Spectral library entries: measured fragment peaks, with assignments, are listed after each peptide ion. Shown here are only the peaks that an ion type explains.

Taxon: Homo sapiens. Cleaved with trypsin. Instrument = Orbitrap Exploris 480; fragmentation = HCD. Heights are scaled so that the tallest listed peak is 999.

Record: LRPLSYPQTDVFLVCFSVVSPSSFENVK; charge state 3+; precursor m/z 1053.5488
120.081 Th, 716 <imm. F> | 129.102 Th, 216 <y1-H2O>
136.076 Th, 433 <imm. Y> | 147.113 Th, 206 <y1>
175.119 Th, 263 <b3-H2O++> | 183.149 Th, 137 <int PL-CO>
185.092 Th, 130 <int SP> | 201.124 Th, 121 <int LS>
211.145 Th, 158 <int PL> | 226.119 Th, 266 <int PQ>
270.191 Th, 159 <b2> | 360.226 Th, 182 <y3>
442.195 Th, 268 <int PQTD> | 586.314 Th, 378 <b10++>
635.846 Th, 262 <b11++> | 636.341 Th, 296 <y5>
700.374 Th, 119 <b12-H2O++> | 709.379 Th, 425 <b12++>
723.373 Th, 133 <y6> | 730.424 Th, 308 <b6>
756.918 Th, 157 <b13-H2O++> | 765.920 Th, 433 <b13++>
815.445 Th, 164 <b14++> | 866.961 Th, 137 <b15++>
907.450 Th, 840 <y8> | 938.521 Th, 180 <b8-NH3>
975.504 Th, 117 <b17-NH3++> | 994.483 Th, 937 <y9>
1093.550 Th, 999 <y10> | 1166.571 Th, 112 <y21++>
1171.606 Th, 224 <b10> | 1192.611 Th, 190 <y11>
1270.682 Th, 327 <b11> | 1279.650 Th, 270 <y12>
1417.764 Th, 327 <b12> | 1529.740 Th, 177 <y14>
1628.789 Th, 128 <y15>
Certainty: 99%

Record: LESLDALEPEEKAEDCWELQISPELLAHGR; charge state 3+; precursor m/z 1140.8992
159.092 Th, 110 <imm. W> | 173.129 Th, 41 <int SL-CO>
175.119 Th, 66 <y1> | 201.124 Th, 48 <int SL>
214.157 Th, 31 <int LQ-CO> | 215.139 Th, 124 <a2>
227.102 Th, 50 <int EP> | 232.141 Th, 121 <y2>
242.150 Th, 83 <int LQ> | 243.134 Th, 204 <b2>
300.156 Th, 74 <int LDA> | 312.156 Th, 118 <b3-H2O>
330.166 Th, 142 <b3> | 356.145 Th, 49 <int EPE>
369.199 Th, 123 <y3> | 387.186 Th, 61 <int EEK>
425.241 Th, 39 <b4-H2O> | 429.196 Th, 45 <int DALE>
440.236 Th, 153 <y4> | 445.191 Th, 36 <int ESLD>
446.753 Th, 101 <y8++> | 484.241 Th, 56 <int PEEK>
490.269 Th, 110 <y9++> | 540.268 Th, 54 <b5-H2O>
553.320 Th, 102 <y5> | 555.281 Th, 33 <int PEEKA>
558.280 Th, 76 <b5> | 601.318 Th, 40 <a6>
602.333 Th, 53 <y11-NH3++> | 611.303 Th, 142 <b6-H2O>
629.315 Th, 154 <b6> | 666.407 Th, 97 <y6>
724.390 Th, 55 <b7-H2O> | 742.401 Th, 75 <b7>
853.429 Th, 49 <b8-H2O> | 871.441 Th, 97 <b8>
892.500 Th, 718 <y8> | 979.533 Th, 999 <y9>
1044.457 Th, 38 <b18++> | 1044.957 Th, 61 <b18++ iso1>
1092.618 Th, 536 <y10> | 1162.561 Th, 29 <y20++>
1203.656 Th, 76 <y11-NH3> | 1220.677 Th, 329 <y11>
1275.617 Th, 254 <y22++> | 1331.132 Th, 42 <y23-H2O++>
1333.765 Th, 182 <y12> | 1340.142 Th, 59 <y23++>
1396.673 Th, 54 <y24++> | 1462.804 Th, 81 <y13>
1489.702 Th, 51 <y26++> | 1554.750 Th, 36 <b14>
1669.782 Th, 28 <b15> | 1751.904 Th, 45 <y15>
1772.791 Th, 40 <b16>
Certainty: 90%

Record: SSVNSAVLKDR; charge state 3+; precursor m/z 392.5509
147.077 Th, 921 <a2> | 157.060 Th, 156 <b2-H2O>
175.072 Th, 411 <b2> | 175.119 Th, 717 <y1>
258.144 Th, 158 <int SAV> | 273.119 Th, 242 <y2-NH3>
290.147 Th, 224 <y2> | 315.699 Th, 141 <y5++>
351.219 Th, 177 <y6++> | 372.186 Th, 149 <int VNSA>
394.732 Th, 246 <y7++> | 400.225 Th, 157 <y3-H2O>
418.241 Th, 344 <y3> | 443.244 Th, 355 <y8-NH3++>
451.756 Th, 596 <y8++> | 501.284 Th, 124 <y9++>
531.325 Th, 999 <y4> | 630.395 Th, 718 <y5>
701.426 Th, 560 <y6> | 788.464 Th, 773 <y7>
902.497 Th, 334 <y8>
Certainty: 99%

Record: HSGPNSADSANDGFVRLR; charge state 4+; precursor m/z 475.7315
120.081 Th, 669 <imm. F> | 131.081 Th, 87 <int SA-CO>
158.092 Th, 79 <y1-NH3> | 159.077 Th, 112 <int SA>
175.119 Th, 718 <y1> | 225.098 Th, 221 <b2>
281.623 Th, 293 <b6-H2O++> | 282.120 Th, 325 <b3>
288.203 Th, 129 <y2> | 290.627 Th, 140 <b6++>
374.234 Th, 999 <y6++> | 427.278 Th, 88 <y3-NH3>
431.747 Th, 104 <y7++> | 465.223 Th, 64 <a5>
488.769 Th, 324 <y8++> | 493.212 Th, 303 <b5>
524.283 Th, 265 <y9++> | 526.346 Th, 131 <y4-NH3>
562.234 Th, 362 <b6-H2O> | 567.802 Th, 646 <y10++>
616.310 Th, 174 <y11-H2O++> | 616.808 Th, 195 <y11-NH3++>
625.315 Th, 867 <y11++> | 660.836 Th, 97 <y12++>
661.337 Th, 98 <y12++ iso1> | 673.412 Th, 79 <y5-NH3>
704.351 Th, 99 <y13++> | 730.434 Th, 95 <y6-NH3>
845.468 Th, 79 <y7-NH3>
Certainty: 99%